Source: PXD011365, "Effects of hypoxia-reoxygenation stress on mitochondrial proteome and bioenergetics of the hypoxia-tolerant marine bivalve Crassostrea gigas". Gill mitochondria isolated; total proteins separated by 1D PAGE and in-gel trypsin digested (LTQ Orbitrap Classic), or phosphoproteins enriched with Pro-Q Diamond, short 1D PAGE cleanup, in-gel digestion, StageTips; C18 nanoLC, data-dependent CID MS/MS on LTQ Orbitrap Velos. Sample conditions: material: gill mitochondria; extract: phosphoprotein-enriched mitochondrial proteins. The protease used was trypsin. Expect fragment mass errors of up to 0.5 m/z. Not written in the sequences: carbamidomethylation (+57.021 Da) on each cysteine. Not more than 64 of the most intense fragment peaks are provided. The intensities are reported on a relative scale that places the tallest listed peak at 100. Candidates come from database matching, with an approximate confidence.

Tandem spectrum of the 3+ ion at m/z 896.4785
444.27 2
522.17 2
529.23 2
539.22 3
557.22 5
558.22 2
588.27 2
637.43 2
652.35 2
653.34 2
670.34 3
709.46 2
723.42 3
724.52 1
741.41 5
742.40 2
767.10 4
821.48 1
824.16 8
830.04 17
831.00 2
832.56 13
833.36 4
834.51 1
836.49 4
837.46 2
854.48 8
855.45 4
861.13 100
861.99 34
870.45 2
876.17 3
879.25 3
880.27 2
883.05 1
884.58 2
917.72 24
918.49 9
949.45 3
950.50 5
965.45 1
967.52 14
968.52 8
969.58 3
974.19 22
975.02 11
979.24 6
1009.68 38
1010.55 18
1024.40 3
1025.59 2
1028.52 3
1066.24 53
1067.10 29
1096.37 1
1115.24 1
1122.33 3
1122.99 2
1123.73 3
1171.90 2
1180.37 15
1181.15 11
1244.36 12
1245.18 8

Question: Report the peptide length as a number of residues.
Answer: The peptide has 24 residues.

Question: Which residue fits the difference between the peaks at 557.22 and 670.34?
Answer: They sit 113.12 apart, and that matches leucine or isoleucine (L/I) (residue mass 113.08).

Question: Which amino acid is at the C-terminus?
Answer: R, arginine.

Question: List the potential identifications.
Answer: SLQDIIAILGMDELSEEDKLTVVR
Certainty: 99%
Other contenders: n/a

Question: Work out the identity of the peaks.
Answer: 529.23 -> a5 | 539.22 -> b5-H2O | 557.22 -> b5 | 558.22 -> b5 isotope | 652.35 -> b6-H2O | 670.34 -> b6 | 723.42 -> b7-H2O | 724.52 -> b7-H2O isotope | 741.41 -> b7 | 742.40 -> b7 isotope | 767.10 -> y13²⁺ | 830.04 -> y22³⁺ | 832.56 -> y14²⁺ | 836.49 -> b8-H2O | 837.46 -> b8-H2O isotope | 854.48 -> b8 | 855.45 -> b8 isotope | 861.13 -> y15²⁺ | 917.72 -> y16²⁺ | 949.45 -> b9-H2O | 950.50 -> b9-NH3 | 967.52 -> b9 | 968.52 -> b9 isotope | 974.19 -> y17²⁺ | 1009.68 -> y18²⁺ | 1024.40 -> b10 | 1025.59 -> b10 isotope | 1066.24 -> y19²⁺ | 1180.37 -> y21²⁺ | 1244.36 -> y22²⁺